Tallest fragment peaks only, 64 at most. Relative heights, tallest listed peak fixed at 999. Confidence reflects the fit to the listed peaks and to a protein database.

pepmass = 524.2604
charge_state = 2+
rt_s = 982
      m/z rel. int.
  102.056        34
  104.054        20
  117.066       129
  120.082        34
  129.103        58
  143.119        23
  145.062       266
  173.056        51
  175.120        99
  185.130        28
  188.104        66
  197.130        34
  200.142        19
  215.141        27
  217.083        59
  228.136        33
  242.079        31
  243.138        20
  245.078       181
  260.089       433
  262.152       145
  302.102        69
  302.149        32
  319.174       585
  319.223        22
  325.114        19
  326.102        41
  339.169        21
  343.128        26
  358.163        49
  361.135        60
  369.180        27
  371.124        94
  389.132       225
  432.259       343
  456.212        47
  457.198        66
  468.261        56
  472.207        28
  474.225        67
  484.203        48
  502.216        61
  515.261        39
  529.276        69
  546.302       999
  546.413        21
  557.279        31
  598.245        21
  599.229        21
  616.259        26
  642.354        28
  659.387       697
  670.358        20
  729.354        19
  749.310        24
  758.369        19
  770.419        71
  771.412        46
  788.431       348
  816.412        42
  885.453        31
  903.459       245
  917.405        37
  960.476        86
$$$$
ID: SGDELNIGSR
Assignment confidence: secure
Explained intensity: 87% | Bond coverage: 9 of 9 | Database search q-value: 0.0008 | Stretches of unproven order: none
Assigned peaks: 175.120 = y1 | 262.152 = y2 | 319.174 = y3 | 432.259 = y4 | 546.302 = y5 | 659.387 = y6 | 788.431 = y7 | 903.459 = y8 | 960.476 = y9 | 145.062 = b2 | 260.089 = b3 | 389.132 = b4 | 502.216 = b5 | 616.259 = b6 | 302.149 = y3-NH3 | 529.276 = y5-NH3 | 642.354 = y6-NH3 | 770.419 = y7-H2O | 885.453 = y8-H2O | 242.079 = b3-H2O | 371.124 = b4-H2O | 484.203 = b5-H2O | 598.245 = b6-H2O | 599.229 = b6-NH3 | 117.066 = a2 | 361.135 = a4 | 474.225 = a5 | 173.056 = GD internal | 200.142 = LN-CO internal | 215.141 = EL-CO internal | 217.083 = DE-CO internal | 228.136 = LN internal | 243.138 = EL internal | 245.078 = DE internal | 302.102 = GDE internal | 358.163 = DEL internal | 472.207 = DELN internal | 102.056 = immonium E

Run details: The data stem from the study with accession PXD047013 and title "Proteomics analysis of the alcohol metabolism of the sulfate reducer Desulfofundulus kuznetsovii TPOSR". The sample was sourced from Desulfofundulus sp. TPOSR. Enzyme used for proteolysis: trypsin. The mass spectrometer used was Orbitrap Exploris 480, with HCD as the fragmentation method.